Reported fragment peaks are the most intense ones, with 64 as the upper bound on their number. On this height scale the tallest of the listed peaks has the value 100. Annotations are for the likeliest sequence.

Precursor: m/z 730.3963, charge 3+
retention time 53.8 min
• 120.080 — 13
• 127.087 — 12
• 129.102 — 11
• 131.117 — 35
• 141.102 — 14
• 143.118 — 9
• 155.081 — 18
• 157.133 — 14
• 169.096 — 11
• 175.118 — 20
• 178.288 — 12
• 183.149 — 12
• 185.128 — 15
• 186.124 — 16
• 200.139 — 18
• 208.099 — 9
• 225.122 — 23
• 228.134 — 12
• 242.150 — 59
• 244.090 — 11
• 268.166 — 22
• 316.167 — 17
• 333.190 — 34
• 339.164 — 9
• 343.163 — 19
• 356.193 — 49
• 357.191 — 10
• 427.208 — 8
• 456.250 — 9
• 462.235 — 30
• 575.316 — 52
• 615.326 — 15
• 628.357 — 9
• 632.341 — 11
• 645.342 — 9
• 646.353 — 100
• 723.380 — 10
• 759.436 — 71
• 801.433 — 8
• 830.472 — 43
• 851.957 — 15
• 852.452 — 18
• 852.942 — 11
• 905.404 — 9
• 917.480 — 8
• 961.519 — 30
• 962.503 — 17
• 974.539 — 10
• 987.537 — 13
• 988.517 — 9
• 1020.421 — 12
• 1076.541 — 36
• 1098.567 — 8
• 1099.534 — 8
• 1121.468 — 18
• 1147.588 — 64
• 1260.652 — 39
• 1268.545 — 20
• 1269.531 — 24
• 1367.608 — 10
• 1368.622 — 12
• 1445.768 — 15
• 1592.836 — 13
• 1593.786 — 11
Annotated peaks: y1 +R = 175.118, y3 +SA = 333.190, y4 +E = 462.235, y5 +L = 575.316, y6 +A = 646.353, y7 +L = 759.436, y8 +A = 830.472, y9 +M = 961.519, y10 +D = 1076.541, y11 +A = 1147.588, y12 +L = 1260.652, y13 +K(cam) = 1445.768, y13^2 = 723.380, y14 +F = 1592.836, y17^2 +NIQ = 974.539, b2 +LQ = 242.150, b3 +N = 356.193, y3-NH3 = 316.167, y15-H2O^2 = 851.957, y15-NH3^2 = 852.452, b2-NH3 = 225.122, b3-NH3 = 339.164, b7-H2O^2 = 456.250, int(LA-CO) = 157.133, int(LA) = 185.128, int(NI-CO) = 200.139, int(NI) = 228.134, imm. F = 120.080
Ranking:
#1 LQNIQFK(cam)LADMALALESAR (confidence 0.80)
Observed mass: 2188.167 Da

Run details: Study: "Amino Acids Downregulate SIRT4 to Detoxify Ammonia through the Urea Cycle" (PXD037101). The sample is from Mus musculus. Recorded for this sample: material: liver; extract: carbamyl-lysine peptide immunoenrichment. For digestion, trypsin was used. Instrument: Orbitrap Fusion Lumos; fragmentation: HCD.